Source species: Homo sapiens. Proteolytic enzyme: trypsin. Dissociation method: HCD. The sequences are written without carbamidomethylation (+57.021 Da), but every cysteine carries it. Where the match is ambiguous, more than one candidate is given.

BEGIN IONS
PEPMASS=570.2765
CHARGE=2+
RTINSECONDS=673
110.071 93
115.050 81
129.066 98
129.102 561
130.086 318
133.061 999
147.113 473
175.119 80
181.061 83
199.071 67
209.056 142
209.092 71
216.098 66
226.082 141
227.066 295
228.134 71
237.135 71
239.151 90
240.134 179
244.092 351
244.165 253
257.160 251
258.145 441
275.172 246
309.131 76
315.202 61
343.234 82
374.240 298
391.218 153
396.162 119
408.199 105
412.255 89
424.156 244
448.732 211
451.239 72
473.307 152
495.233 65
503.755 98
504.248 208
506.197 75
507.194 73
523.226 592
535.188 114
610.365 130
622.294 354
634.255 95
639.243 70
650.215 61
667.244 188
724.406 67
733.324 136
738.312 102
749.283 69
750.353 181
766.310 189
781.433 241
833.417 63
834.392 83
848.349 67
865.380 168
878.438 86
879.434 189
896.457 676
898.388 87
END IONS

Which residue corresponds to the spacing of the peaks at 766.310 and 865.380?
The spacing comes out at 99.070. That corresponds to valine (V), residue mass 99.068.

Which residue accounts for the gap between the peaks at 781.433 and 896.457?
The peaks are 115.024 apart, matching asparagine (N) with deamidation with residue mass 115.027.

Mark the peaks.
147.113 -> y1 +K, 275.172 -> y2 +Q, 374.240 -> y3 +V, 473.307 -> y4 +V, 610.365 -> y5 +H, 724.406 -> y6 +N, 781.433 -> y7 +G, 391.218 -> y7²⁺, 896.457 -> y8 +N[Deamidated], 448.732 -> y8²⁺, 244.092 -> b2 +DQ, 667.244 -> b6, 766.310 -> b7 +V, 865.380 -> b8 +V, 129.102 -> y1-H2O, 130.086 -> y1-NH3, 257.160 -> y2-H2O, 258.145 -> y2-NH3, 879.434 -> y8-NH3, 504.248 -> y9-NH3²⁺, 226.082 -> b2-H2O, 227.066 -> b2-NH3, 650.215 -> b6-NH3, 749.283 -> b7-NH3, 848.349 -> b8-NH3, 216.098 -> a2, 639.243 -> a6, 738.312 -> a7, 228.134 -> int. VQ, 237.135 -> int. HV, 309.131 -> int. GNH, 408.199 -> int. GNHV, 424.156 -> int. N[Deamidated]GNH, 110.071 -> immonium H

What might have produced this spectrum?
DQN[Deamidated]GNHVVQK
Est. probability: 0.99
Other possibilities: n/a

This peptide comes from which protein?
Pumilio homolog 1 (PUM1, Q14671), residues 967 to 976 (other genes whose proteins hold it: 1).

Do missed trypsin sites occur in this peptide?
Zero.

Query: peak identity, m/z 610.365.
mz=610.365; ion=y5; description=the last 5 residues (HVVQK), charge 1+